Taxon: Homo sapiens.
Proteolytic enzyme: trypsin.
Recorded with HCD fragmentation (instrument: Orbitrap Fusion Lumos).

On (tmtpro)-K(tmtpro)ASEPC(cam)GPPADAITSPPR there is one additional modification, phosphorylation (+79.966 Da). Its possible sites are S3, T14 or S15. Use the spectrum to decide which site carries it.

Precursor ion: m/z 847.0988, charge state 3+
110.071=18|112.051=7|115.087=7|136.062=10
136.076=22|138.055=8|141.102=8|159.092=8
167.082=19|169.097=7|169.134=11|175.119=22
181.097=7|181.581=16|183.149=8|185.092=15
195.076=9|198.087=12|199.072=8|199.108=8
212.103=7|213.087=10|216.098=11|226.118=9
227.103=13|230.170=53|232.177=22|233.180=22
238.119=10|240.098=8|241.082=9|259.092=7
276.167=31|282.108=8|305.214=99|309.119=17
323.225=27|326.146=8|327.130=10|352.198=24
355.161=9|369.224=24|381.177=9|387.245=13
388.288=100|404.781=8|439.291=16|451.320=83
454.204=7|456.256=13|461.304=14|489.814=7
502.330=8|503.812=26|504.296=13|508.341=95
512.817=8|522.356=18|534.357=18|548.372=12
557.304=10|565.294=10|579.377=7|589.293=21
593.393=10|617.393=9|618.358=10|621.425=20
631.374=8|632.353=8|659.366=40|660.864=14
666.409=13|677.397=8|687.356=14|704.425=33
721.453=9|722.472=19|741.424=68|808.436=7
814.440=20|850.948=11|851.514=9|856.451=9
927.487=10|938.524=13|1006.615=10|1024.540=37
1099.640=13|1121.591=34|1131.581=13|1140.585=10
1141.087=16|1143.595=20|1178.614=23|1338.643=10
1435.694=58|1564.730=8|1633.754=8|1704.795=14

(tmtpro)-K(tmtpro)AS(ph)EPC(cam)GPPADAITSPPR, modified at S3. On the basis of y7+ at 741.424, y10+ at 1024.540 and y14+ at 1435.694, the site that fits is S3, not T14. Checked against y7+ at 741.424, y10+ at 1024.540 and y14+ at 1435.694: S3 fits, no fit for S15.

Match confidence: 99%
Assigned peaks: 175.119 y1+; 305.214 intact tag; 352.198 y3-NH3+; 355.161 internal-PADA; 369.224 y3+; 381.177 internal-PPAD; 404.781 b2++; 439.291 b3-H3PO4++; 456.256 y4+; 503.812 b4-H3PO4++; 557.304 y5+; 565.294 internal-PPADAI; 632.353 b6-H3PO4++; 660.864 b7-H3PO4++; 741.424 y7+; 814.440 precursor-H3PO4+++; 850.948 b11-H3PO4++; 856.451 y8+; 927.487 y9+; 1006.615 b4-H3PO4+; 1024.540 y10+; 1121.591 y11+; 1178.614 y12+; 1338.643 y13+; 1435.694 y14+; 1564.730 y15+; 1633.754 y16-H3PO4+; 1704.795 y17-H3PO4+